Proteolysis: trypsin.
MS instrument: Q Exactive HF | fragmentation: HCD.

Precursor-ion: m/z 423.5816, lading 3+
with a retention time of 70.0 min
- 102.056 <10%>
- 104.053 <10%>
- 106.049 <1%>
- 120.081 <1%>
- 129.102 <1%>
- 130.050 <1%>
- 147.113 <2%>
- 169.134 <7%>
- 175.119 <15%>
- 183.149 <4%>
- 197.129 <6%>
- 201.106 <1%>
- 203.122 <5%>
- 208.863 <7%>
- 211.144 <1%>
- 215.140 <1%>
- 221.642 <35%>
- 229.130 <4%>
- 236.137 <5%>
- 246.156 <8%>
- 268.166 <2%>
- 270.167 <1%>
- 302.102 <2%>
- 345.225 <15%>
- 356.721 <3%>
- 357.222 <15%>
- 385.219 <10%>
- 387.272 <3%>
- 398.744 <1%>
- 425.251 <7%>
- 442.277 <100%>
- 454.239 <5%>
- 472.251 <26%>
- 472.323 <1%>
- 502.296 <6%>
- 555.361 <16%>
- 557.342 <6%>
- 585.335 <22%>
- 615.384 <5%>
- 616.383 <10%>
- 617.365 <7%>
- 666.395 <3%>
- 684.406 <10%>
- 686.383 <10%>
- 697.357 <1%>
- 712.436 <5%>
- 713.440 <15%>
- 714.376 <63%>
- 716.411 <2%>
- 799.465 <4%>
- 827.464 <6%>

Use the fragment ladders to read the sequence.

A precursor at m/z 423.5816 with charge 3+ means a neutral mass of 1267.723 Da.

Starting from water plus a proton (19.018), the y series reads from the C-terminus:
y1 175.119: +156.101 = R
y2 246.156: +71.037 = A
y3 345.225: +99.069 = V
y4 442.277: +97.052 = P
y5 555.361: +113.084 = L/I
y6 684.406: +129.045 = E
Last y ion to MH+: 584.32 = a gap that this step does not resolve

Reading from the N-terminal end, the b series starts at a proton (1.007):
b? 385.219: +384.212 = a gap that this step does not resolve
b? 472.251: +87.032 = S
b? 585.335: +113.084 = L/I
b? 714.376: +129.041 = E
b? 827.464: +113.088 = L/I

What the steps support is (384.212 Da)SLELPVAR; they leave the rest open. L = Leu or Ile.

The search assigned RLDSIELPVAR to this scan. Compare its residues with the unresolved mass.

- RLD: calculated 384.212, observed 384.212
Peptide mass: 1267.725 Da (calculated).

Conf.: 0.99
Peak assignments: 175.119 is y1 +R | 246.156 is y2 +A | 345.225 is y3 +V | 442.277 is y4 +P | 221.642 is y4++ | 555.361 is y5 +L | 684.406 is y6 +E | 385.219 is b3 +RLD | 472.251 is b4 +S | 585.335 is b5 +I | 714.376 is b6 +E | 827.464 is b7 +L | 229.130 is y2-NH3 | 425.251 is y4-NH3 | 666.395 is y6-H2O | 454.239 is b4-H2O | 697.357 is b6-NH3 | 357.222 is a3 | 557.342 is a5 | 686.383 is a6 | 799.465 is a7 | 169.134 is int PV-CO | 183.149 is int LP-CO | 197.129 is int PV | 211.144 is int LP | 268.166 is int PVA | 102.056 is Imm-E
Apparently also in the isolation window: MPLDVIR (2+, m/z 422.24): 387.272 is y3 | 502.296 is y4 | 615.384 is y5 | 712.436 is y6